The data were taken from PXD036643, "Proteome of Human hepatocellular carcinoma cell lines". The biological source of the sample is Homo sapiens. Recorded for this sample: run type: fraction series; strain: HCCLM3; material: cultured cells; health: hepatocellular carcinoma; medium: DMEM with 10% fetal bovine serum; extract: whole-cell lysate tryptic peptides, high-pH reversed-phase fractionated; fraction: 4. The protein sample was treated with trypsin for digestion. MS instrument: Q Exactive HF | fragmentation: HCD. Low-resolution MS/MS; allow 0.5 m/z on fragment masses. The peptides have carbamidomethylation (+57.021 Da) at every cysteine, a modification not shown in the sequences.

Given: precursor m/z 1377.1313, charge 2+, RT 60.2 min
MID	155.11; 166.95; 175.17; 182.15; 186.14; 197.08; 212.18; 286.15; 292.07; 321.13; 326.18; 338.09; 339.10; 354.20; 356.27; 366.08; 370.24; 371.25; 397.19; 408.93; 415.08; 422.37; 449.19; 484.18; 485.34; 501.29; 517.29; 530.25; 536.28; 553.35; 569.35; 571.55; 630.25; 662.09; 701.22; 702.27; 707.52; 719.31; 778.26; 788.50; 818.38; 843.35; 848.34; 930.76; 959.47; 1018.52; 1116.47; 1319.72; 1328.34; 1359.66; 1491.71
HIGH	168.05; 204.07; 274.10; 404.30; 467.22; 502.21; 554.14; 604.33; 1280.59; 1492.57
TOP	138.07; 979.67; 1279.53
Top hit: QVATGGGPGAPPGSQPDYSAAWAEYYR
How sure: 90%
Mods: none
Error: -1.3 ppm
Matched intensity: 31%
Bonds covered: 10 of 26
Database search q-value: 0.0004
From protein: Far upstream element-binding protein 2 (KHSRP, Q92945)
Species: Homo sapiens
Order taken from the database: Q1-A10, P11-Q15, S19-W22
Peak annotations: y1 +R = 175.17, y2 +Y = 338.09, y3 +Y = 501.29, y4 +E = 630.25, y5 +A = 701.22, y9 = 1116.47, y10 +Y = 1279.53, y12 +PD = 1491.71, y17++ = 979.67, b16 = 1359.66, y2-NH3 = 321.13, y3-NH3 = 484.18, b7-H2O = 553.35, b7-NH3 = 554.14, b9-H2O = 707.52, b10-H2O = 778.26, y10 isotope = 1280.59